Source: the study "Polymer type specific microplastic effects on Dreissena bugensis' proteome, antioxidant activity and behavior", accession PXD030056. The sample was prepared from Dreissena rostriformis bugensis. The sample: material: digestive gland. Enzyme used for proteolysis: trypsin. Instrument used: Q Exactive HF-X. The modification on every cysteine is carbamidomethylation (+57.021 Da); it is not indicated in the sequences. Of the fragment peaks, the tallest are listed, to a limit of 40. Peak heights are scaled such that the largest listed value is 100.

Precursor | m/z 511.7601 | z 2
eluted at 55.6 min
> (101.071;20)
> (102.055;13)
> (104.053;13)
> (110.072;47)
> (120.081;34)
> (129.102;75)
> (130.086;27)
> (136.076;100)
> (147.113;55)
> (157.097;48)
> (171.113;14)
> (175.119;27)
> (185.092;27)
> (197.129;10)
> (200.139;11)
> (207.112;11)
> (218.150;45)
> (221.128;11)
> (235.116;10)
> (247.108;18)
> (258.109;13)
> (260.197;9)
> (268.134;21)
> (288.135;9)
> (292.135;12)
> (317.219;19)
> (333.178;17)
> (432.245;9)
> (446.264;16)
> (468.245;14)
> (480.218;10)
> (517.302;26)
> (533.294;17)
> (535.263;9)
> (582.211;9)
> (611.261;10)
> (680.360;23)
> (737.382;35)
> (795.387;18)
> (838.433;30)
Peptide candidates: {"SPTGFTVDAK": "99%"}
Modifications: none | Molecular formula: C45H71N11O16 | Precursor mass error: -2.3 ppm | Intensity explained: 50% | Backbone bonds with an ion: 9 of 9 | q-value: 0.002 | From protein: Uncharacterized protein (DPMN_118122, A0A9D4JN80) | Position in protein: 2503-2512 | Neutral mass: 1021.506 Da
Annotation: 147.113 [y1]; 218.150 [y2]; 333.178 [y3]; 432.245 [y4]; 533.294 [y5]; 680.360 [y6]; 737.382 [y7]; 838.433 [y8]; 468.245 [y9²⁺]; 185.092 [b2]; 129.102 [y1-H2O]; 130.086 [y1-NH3]; 200.139 [y2-H2O]; 157.097 [a2]; 120.081 [immonium F]